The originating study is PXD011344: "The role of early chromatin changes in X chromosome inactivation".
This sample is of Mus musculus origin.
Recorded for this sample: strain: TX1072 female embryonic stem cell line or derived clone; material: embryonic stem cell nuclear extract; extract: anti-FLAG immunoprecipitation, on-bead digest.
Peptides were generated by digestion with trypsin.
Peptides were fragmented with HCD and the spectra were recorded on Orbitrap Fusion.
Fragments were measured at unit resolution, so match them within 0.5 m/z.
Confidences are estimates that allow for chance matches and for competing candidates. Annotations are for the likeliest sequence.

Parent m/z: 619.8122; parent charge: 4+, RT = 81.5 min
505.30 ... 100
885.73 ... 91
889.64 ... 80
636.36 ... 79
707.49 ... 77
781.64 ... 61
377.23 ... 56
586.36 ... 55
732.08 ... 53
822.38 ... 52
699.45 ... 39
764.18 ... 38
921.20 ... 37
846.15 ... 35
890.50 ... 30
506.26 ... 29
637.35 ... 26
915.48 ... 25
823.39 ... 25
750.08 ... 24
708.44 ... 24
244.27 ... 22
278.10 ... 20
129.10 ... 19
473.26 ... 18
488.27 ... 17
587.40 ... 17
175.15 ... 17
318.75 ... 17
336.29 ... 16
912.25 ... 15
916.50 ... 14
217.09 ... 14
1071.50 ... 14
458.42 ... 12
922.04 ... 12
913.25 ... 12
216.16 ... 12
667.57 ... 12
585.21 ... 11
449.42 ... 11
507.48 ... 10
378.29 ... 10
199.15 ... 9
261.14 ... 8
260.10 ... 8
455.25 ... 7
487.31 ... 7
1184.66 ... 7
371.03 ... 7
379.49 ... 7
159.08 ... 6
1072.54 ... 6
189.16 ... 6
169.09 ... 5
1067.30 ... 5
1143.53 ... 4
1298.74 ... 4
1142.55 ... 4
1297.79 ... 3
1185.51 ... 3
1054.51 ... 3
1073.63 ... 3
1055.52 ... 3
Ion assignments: b2 = 129.10; y1 = 175.15; y3 2+ = 189.16; b3-NH3 = 199.15; b3 = 216.16; y2-H2O = 260.10; y2-NH3 = 261.14; y2 = 278.10; y5 2+ = 318.75; y3 = 377.23; y3 iso1 = 378.29; b5-H2O = 455.25; b9 2+ = 458.42; b5 = 473.26; y4-H2O = 487.31; y4-NH3 or y12 3+ = 488.27; y4 = 505.30; y4 iso1 = 506.26; b6 = 586.36; b6 iso1 = 587.40; y5 = 636.36; y5 iso1 = 637.35; y11 2+ = 667.57; b7 = 699.45; b13 2+ or y6 = 707.49; y12 2+ = 732.08; b14 2+ = 764.18; y13 2+ = 781.64; y7 = 822.38; y7 iso1 = 823.39; y14 2+ = 846.15; b16 2+ = 885.73; y15 2+ = 889.64; b17-H2O 2+ = 912.25; b9 = 915.48; b9 iso1 = 916.50; b17 2+ = 921.20; y18 2+ = 1067.30; b21-H2O 2+ = 1142.55; b11 = 1143.53
Leading candidate: GASKEILSEVERNLQDAMQVCR (confidence 99%)
PTMs: none; Formula: C101H174N32O36S2; Precursor error: -0.5 ppm; Cleavages seen: 18 of 21; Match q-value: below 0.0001; Species: Mus musculus; Precursor neutral mass: 2475.220 Da